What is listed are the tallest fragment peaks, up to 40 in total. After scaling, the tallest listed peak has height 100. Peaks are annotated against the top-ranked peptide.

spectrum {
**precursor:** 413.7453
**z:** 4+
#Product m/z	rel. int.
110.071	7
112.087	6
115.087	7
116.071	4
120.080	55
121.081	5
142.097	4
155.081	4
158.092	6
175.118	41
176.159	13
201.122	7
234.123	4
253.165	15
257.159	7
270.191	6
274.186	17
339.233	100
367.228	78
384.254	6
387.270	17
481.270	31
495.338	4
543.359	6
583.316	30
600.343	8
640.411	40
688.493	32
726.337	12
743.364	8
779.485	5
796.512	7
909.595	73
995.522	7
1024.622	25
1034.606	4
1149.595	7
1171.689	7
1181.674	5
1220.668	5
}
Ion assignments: [(175.118, "y(1)"), (274.186, "y(2)"), (387.270, "y(3)"), (543.359, "y(5)"), (640.411, "y(6)"), (796.512, "y(7)"), (909.595, "y(8)"), (1024.622, "y(9)"), (1171.689, "y(10)"), (367.228, "b(1)"), (481.270, "b(2)"), (743.364, "b(4)"), (158.092, "y(1)-NH3"), (257.159, "y(2)-NH3"), (779.485, "y(7)-NH3"), (726.337, "b(4)-NH3"), (995.522, "b(6)-NH3"), (1149.595, "b(8)-NH3"), (339.233, "a(1)"), (600.343, "a(3)"), (155.081, "int(PG)"), (270.191, "int(LR)"), (110.071, "imm(H)"), (112.087, "imm(R-NH3)"), (120.080, "imm(F)")]
Sequences that fit:
* (+229.16)-HNFDLRPGVIVR (firm)
Modified residues: a TMT 6/10/11-plex tag on the N-terminus
Formula: C72[13C]4H123N22[15N]O18
Precursor error: -0.0 ppm
Explained intensity: 80%
Protein match: S-adenosylmethionine synthase (NEMVEDRAFT_v1g233095, A7SEP6)

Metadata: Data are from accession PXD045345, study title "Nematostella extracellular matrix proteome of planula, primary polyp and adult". Sampled organism(s): Nematostella vectensis. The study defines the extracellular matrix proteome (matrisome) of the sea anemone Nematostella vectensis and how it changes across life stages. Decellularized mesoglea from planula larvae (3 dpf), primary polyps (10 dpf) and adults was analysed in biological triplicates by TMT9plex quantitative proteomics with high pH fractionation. Proteolytic enzyme: trypsin. Analysis was carried out on Q Exactive.